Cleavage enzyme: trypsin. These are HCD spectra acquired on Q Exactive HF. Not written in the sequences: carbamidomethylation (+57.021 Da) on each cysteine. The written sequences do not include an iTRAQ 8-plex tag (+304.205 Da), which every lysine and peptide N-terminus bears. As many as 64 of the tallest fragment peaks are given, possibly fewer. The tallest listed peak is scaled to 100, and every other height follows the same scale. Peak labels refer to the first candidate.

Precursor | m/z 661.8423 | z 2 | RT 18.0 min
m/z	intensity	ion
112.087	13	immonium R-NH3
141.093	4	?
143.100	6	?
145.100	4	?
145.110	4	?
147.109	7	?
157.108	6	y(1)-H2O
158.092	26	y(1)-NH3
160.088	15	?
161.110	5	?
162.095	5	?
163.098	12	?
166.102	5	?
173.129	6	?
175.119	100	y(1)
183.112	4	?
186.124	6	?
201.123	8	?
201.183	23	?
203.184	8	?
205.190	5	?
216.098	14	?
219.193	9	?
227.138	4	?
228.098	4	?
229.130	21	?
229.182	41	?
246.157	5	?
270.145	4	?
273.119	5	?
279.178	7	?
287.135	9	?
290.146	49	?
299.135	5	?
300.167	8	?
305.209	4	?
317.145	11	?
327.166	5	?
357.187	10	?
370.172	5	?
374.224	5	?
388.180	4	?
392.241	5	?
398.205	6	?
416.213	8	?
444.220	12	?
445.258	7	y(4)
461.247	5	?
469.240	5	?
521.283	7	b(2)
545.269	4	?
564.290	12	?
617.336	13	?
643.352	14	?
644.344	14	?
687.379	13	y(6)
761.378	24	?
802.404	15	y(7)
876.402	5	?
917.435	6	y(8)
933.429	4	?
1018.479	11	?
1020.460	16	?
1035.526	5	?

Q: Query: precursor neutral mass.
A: 1321.670 Da [(m/z − 1.00728) × 2].

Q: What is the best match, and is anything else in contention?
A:
1. TN(+0.98)DIENVGR - 0.99

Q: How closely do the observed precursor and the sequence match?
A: The computed m/z is 661.8463; the error is therefore -6.1 ppm.

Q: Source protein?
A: Alanine--tRNA ligase (alaS, B0JI84), residues 72 to 80.